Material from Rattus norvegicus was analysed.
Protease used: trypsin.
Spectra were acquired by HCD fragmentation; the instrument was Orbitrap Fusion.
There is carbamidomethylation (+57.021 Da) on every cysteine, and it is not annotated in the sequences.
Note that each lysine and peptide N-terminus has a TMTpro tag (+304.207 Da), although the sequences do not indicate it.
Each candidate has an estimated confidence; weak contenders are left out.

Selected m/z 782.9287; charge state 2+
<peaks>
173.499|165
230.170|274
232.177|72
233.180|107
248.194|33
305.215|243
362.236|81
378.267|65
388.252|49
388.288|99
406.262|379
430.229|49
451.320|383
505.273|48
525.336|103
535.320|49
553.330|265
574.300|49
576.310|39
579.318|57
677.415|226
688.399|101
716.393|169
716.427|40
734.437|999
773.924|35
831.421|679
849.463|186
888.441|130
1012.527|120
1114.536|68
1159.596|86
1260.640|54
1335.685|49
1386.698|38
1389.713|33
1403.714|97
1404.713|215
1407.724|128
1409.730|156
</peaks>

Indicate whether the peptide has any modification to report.
No modification to report.

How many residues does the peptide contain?
Number of residues: 8.

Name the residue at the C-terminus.
That is lysine (K).

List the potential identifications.
TFYDGPEK [0.99]

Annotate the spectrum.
{"734.437": "y4", "831.421": "b4", "451.320": "y1", "406.262": "b1", "553.330": "b2", "305.215": "tag ion", "677.415": "y3", "849.463": "y5", "716.393": "b3", "888.441": "b5", "1012.527": "y6", "525.336": "a2", "688.399": "a3", "1159.596": "y7", "1114.536": "b7", "378.267": "a1", "535.320": "b2-H2O", "716.427": "y4-H2O", "773.924": "precursor-H2O²⁺"}